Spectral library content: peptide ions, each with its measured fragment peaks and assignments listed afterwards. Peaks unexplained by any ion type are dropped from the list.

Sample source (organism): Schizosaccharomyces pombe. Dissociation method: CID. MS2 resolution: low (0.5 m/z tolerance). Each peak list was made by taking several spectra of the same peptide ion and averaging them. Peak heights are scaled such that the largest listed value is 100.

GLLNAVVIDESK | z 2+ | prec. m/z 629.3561
> 234.2 6 (y2)
> 284.2 4 (b3)
> 345.2 6 (y3-H2O)
> 363.3 8 (y3)
> 398.3 5 (b4)
> 452.3 18 (b5-NH3)
> 469.3 20 (b5)
> 478.2 68 (y4)
> 544.3 26 (y10²⁺)
> 550.4 10 (b6-H2O)
> 551.3 40 (b6-NH3)
> 568.4 23 (b6)
> 591.3 56 (y5)
> 592.4 7 (y5 M+1)
> 620.5 45 (prec-H2O²⁺)
> 650.3 23 (b7-NH3)
> 667.4 22 (b7)
> 668.4 4 (b7 M+1)
> 672.4 5 (y6-H2O)
> 690.3 100 (y6)
> 763.4 20 (b8-NH3)
> 780.4 46 (b8)
> 781.4 8 (b8 M+1)
> 789.4 80 (y7)
> 790.4 11 (y7 M+1)
> 860.5 27 (y8)
> 861.6 5 (y8 M+1)
> 895.4 10 (b9)
> 974.5 42 (y9)
> 975.4 7 (y9 M+1)
> 1087.6 11 (y10)
> 1111.6 8 (b11)
Confidence: 99%

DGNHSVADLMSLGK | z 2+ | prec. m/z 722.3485
> 424.4 12 (b4)
> 511.3 21 (b5)
> 579.4 49 (y11²⁺)
> 592.2 30 (b6-H2O)
> 610.3 18 (b6)
> 648.4 43 (y6)
> 649.4 9 (y6 M+1)
> 665.0 100 (y13²⁺)
> 681.3 15 (b7)
> 713.1 88 (prec-H2O²⁺)
> 796.3 20 (b8)
> 834.4 28 (y8)
> 835.5 11 (y8 M+1)
> 933.6 29 (y9)
> 1020.3 51 (y10)
> 1021.3 22 (y10 M+1)
Confidence: 99%

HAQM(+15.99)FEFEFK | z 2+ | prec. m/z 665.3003
> 209.2 27 (b2)
> 294.2 43 (y2)
> 319.2 18 (b3-H2O)
> 570.4 28 (y4)
> 656.5 100 (prec-H2O²⁺)
> 760.3 28 (b6)
> 761.3 12 (b6 M+1)
> 1036.4 77 (b8)
> 1037.3 31 (b8 M+1)
> 1104.5 26 (y8-NH3)
> 1121.5 23 (y8)
> 1122.4 21 (y8 M+1)
> 1192.5 30 (y9)
> 1193.6 14 (y9 M+1)
Confidence: 99%

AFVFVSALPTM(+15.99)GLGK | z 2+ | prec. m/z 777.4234
> 465.2 3 (b4)
> 564.3 9 (b5)
> 605.4 11 (y6-NH3)
> 606.3 3 (y6-NH3 M+1)
> 651.5 7 (b6)
> 694.4 3 (a7)
> 701.5 5 (y7-H2O)
> 704.5 12 (b7-H2O)
> 719.4 100 (y7)
> 720.3 10 (y7 M+1)
> 722.4 15 (b7)
> 723.5 3 (b7 M+1)
> 741.9 14 (y14²⁺)
> 768.5 10 (prec-H2O²⁺)
> 807.5 3 (a8)
> 817.4 18 (b8-H2O)
> 832.4 40 (y8)
> 835.4 47 (b8)
> 836.6 7 (b8 M+1)
> 903.5 15 (y9)
> 990.6 28 (y10)
> 991.7 6 (y10 M+1)
> 1089.6 6 (y11)
> 1180.7 3 (b11)
> 1350.6 11 (b13)
Confidence: 99%

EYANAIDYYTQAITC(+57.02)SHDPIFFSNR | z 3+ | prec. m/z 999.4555
> 531.3 20 (b5-H2O)
> 644.3 6 (b6-H2O)
> 662.4 2 (b6)
> 670.2 3 (y5)
> 741.0 13 (y12²⁺ or y18³⁺)
> 797.5 4 (y13²⁺)
> 833.1 6 (y14²⁺)
> 897.0 5 (y15²⁺)
> 922.4 2 (b8-H2O)
> 923.4 2 (b8-NH3)
> 947.7 13 (y16²⁺)
> 1029.2 17 (y17²⁺)
> 1110.7 25 (y18²⁺)
> 1168.2 100 (y19²⁺)
> 1224.8 61 (y20²⁺)
> 1260.5 17 (y21²⁺)
> 1317.3 14 (y22²⁺)
> 1352.8 11 (y23²⁺)
> 1385.6 3 (b12-H2O)
Confidence: 99%